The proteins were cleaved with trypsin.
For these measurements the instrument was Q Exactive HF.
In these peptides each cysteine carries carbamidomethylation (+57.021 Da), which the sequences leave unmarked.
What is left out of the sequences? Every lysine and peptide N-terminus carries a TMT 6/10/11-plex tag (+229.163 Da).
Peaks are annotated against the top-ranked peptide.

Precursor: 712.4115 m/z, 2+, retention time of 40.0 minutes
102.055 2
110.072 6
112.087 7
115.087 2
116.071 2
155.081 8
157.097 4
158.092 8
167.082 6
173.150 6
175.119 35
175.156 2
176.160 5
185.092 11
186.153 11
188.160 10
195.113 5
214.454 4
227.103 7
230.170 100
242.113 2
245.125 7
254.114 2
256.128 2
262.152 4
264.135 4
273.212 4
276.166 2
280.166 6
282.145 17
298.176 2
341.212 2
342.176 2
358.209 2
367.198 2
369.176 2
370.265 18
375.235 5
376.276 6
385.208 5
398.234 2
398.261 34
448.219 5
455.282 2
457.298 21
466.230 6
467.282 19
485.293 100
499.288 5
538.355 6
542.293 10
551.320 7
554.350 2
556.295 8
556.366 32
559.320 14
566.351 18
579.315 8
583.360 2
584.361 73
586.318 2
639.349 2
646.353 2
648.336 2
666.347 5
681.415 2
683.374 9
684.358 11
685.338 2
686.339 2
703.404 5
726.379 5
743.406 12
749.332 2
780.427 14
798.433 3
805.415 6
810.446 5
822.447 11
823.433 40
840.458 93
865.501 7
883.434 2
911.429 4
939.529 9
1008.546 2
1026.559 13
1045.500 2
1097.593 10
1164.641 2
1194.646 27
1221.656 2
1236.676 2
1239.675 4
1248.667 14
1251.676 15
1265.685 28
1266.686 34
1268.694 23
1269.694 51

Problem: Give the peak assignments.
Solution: 175.119 y1, 262.152 y2, 375.235 y3, 559.320 y5, 646.353 y6, 743.406 y7, 840.458 y8, 939.529 y9, 1026.559 y10, 1097.593 y11, 398.261 b2, 485.293 b3, 584.361 b4, 681.415 b5, 865.501 b7, 158.092 y1-NH3, 245.125 y2-NH3, 358.209 y3-NH3, 542.293 y5-NH3, 726.379 y7-NH3, 822.447 y8-H2O, 823.433 y8-NH3, 1008.546 y10-H2O, 467.282 b3-H2O, 566.351 b4-H2O, 370.265 a2, 457.298 a3, 556.366 a4, 703.404 parent-H2O++, 157.097 int. PS-CO, 167.082 int. PS-H2O, 185.092 int. PS, 195.113 int. PP, 264.135 int. PPS-H2O, 280.166 int. PSL-H2O, 282.145 int. PPS, 298.176 int. PSL, 369.176 int. PSPS, 385.208 int. SPSL, 466.230 int. PPSPS, 579.315 int. PPSPSL, 112.087 immonium R-NH3, 230.170 tag ion

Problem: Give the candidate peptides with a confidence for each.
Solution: PASVPPSPSLSR
How sure: 0.99

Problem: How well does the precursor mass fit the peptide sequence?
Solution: Theoretical m/z = 712.4090, thus error = +3.6 ppm.

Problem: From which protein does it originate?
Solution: Glycogen [starch] synthase, muscle (Gys1, Q9Z1E4), residues 639 to 650.